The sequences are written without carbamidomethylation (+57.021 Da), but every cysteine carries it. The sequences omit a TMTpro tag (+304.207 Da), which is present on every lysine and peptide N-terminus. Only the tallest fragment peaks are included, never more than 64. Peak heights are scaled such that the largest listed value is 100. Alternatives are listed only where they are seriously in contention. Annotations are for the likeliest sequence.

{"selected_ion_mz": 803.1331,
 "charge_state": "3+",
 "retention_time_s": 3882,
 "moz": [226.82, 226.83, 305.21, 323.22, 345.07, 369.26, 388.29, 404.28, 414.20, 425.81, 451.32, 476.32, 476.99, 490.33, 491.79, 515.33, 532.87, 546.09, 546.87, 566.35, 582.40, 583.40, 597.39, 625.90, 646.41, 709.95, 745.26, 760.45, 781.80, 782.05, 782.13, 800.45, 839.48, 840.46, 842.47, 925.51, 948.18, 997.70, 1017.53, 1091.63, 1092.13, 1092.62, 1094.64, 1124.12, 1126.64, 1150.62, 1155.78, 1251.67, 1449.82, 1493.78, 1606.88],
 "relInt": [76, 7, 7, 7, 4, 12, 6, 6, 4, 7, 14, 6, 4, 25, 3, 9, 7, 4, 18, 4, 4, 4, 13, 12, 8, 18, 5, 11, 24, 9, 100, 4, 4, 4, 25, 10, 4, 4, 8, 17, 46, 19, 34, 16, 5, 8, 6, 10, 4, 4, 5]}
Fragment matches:
- y4, 515.33
- y7, 842.47
- b1 2+, 369.26
- b2 2+, 425.81
- b3 2+, 490.33
- b4 2+, 546.87
- b5 2+, 597.39
- b6 2+, 625.90
- b8 2+, 709.95
- y8-CH4SO, 925.51
- y11-CH4SO, 1150.62
- y12-CH4SO, 1251.67
- y15-CH4SO, 1606.88
- p-CH4SO 3+, 781.80
- tag ion, 305.21
Sequences that fit:
  KIEITGPAM(+15.99)PTEVQLR (99%)
Modified residues: oxidation on M9
Chemical formula: C94[13C]14H185N23[15N]4O31S
Precursor mass error: -1.1 ppm
Matched intensity: 30%
Bonds covered: 9 of 15
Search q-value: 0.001
Taxon: Bdellovibrio bacteriovorus

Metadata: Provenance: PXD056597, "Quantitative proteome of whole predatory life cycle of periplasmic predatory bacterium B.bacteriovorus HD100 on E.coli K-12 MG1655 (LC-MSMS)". Taxonomy: Bdellovibrio bacteriovorus HD100. Conditions of this sample: strain: HD100 and K-12 MG1655; material: cell pellet; genotype: wild type; medium: Ca/HEPES buffer. Protein digestion was performed with trypsin. Acquisition instrument: Orbitrap Fusion Lumos.